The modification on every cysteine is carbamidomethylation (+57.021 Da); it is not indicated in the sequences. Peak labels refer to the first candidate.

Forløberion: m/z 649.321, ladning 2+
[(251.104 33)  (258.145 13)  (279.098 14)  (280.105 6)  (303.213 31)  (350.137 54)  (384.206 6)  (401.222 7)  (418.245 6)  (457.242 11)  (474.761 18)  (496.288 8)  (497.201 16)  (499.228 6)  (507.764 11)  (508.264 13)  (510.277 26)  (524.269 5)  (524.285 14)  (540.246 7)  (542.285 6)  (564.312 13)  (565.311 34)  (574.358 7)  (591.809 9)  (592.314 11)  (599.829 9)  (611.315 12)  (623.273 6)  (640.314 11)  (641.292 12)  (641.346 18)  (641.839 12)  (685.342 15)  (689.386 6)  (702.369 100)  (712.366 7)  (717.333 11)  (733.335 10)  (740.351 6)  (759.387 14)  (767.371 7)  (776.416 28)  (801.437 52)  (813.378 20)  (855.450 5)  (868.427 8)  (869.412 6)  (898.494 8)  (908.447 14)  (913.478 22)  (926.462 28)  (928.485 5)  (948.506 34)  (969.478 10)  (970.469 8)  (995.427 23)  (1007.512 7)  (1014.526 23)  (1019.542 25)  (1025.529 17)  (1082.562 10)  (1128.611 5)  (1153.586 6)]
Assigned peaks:
- 251.104: a2
- 279.098: b2
- 303.213: y2
- 350.137: b3
- 384.206: int. FVH
- 401.222: y6++
- 418.245: y3
- 474.761: y7++
- 497.201: b4
- 499.228: int. VHFD
- 510.277: y8++
- 565.311: y4
- 591.809: y9++
- 592.314: y9++ iso1
- 640.314: precursor-H2O++
- 685.342: y5-NH3
- 702.369: y5
- 733.335: b6
- 801.437: y6
- 948.506: y7
- 995.427: b8
- 1019.542: y8
Peptide: DYAFVHFDKR
Match confidence: 99%
Alternatives: none
Elemental formula: C61H84N16O16
Calculated monoisotopic mass: 1296.6251 Da
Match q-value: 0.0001
Precursor neutral mass: 1296.627 Da

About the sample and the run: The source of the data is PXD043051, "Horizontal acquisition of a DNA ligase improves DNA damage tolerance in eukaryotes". The sample was prepared from Adineta vaga. The digestion used trypsin. Measurements were performed with timsTOF Pro as the instrument.